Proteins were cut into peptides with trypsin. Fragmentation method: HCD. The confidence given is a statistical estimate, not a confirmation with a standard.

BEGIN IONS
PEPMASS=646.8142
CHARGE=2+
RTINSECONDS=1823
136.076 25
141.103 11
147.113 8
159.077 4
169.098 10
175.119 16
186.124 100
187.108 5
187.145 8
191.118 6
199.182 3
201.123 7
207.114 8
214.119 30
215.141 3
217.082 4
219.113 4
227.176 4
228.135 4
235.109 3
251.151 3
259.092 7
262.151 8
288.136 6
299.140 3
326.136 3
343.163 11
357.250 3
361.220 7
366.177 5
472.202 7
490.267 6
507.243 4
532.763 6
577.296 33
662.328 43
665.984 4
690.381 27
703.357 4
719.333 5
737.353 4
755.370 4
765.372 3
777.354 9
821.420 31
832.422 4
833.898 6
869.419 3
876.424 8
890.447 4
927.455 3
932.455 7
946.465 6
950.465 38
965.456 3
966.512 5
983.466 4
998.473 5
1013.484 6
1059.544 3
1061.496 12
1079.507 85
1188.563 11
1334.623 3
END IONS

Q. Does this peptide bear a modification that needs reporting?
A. The answer is no.

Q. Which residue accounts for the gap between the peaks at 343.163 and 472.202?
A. The step is 129.039; glutamate (E) has residue mass 129.043 and matches it.

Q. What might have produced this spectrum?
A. NVEEMLSEVSR
Reliability: 0.99

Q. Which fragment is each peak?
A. 169.098 is internal VS-H2O | 175.119 is y1 | 186.124 is a2 | 187.108 is internal VS | 201.123 is internal LS | 214.119 is b2 | 217.082 is internal SE | 259.092 is internal EE | 262.151 is y2 | 326.136 is b3-NH3 | 343.163 is b3 | 361.220 is y3 | 472.202 is b4 | 490.267 is y4 | 577.296 is y5 | 690.381 is y6 | 821.420 is y7 | 932.455 is y8-H2O | 950.465 is y8 | 1061.496 is y9-H2O | 1079.507 is y9